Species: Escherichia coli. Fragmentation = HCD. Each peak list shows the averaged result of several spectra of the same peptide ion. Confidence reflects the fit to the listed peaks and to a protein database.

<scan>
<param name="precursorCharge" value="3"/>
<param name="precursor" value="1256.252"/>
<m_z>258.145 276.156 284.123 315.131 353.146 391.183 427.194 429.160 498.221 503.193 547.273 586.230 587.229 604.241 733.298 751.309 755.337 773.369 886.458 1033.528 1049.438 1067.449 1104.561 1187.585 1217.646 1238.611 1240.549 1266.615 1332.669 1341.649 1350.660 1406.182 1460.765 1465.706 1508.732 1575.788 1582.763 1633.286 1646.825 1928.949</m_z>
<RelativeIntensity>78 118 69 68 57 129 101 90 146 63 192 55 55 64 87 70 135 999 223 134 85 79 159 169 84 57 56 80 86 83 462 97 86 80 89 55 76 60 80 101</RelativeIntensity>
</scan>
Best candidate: GQEGMTFSTQPAGTPDTDWLADKDIAFLPEGVDEK [0.99]
Modified residues: none
Calculated mass: 3765.7356 Da
Backbone bonds with an ion: 19 of 34
Residues the ladder does not order: G1-E3, G4-M5, S8-Q10, P11-A12, G13-T14, P15-L20, P29-E30, G31-V32, E34-K35
Peak annotations: [(276.16, "y2"), (391.18, "y3"), (547.27, "y5"), (773.37, "y7"), (886.46, "y8"), (1033.53, "y9"), (1104.56, "y10"), (1217.65, "y11"), (1332.67, "y12"), (1460.77, "y13"), (1575.79, "y14"), (1646.83, "y15"), (1187.59, "y21²⁺"), (1266.62, "y23²⁺"), (1350.66, "y25²⁺"), (1508.73, "y28²⁺"), (315.13, "b3"), (503.19, "b5"), (604.24, "b6"), (751.31, "b7"), (1067.45, "b10"), (258.15, "y2-H2O"), (1341.65, "y25-H2O²⁺"), (1406.18, "y26-NH3²⁺"), (586.23, "b6-H2O"), (733.30, "b7-H2O"), (1049.44, "b10-H2O"), (284.12, "PEG internal"), (429.16, "PDTD internal"), (498.22, "PEGVD internal")]